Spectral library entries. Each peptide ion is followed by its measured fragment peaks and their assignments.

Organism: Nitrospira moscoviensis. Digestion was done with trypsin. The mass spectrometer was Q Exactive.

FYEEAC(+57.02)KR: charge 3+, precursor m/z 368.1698
84.045 7 immonium E-H2O
84.081 9 immonium K-NH3
86.097 17
91.058 5
101.060 10
102.055 12 immonium E
104.053 7
110.071 4
120.080 93 immonium F
129.102 16
136.075 49 immonium Y
149.044 21
155.081 4
167.055 100
167.069 5
171.149 8
173.092 10
175.118 18 y1
181.096 7
201.087 9
209.090 4
225.042 5
228.134 4
257.247 13
265.118 12
293.113 4
299.060 74
323.158 5 y5-H2O++
340.131 4
360.230 6
387.681 15 y6-H2O++
419.186 8
463.236 7 y3
475.258 12
534.279 11 y4
574.320 4
634.311 6
663.319 16 y5
702.382 8
792.353 8 y6
Posterior probability: 99%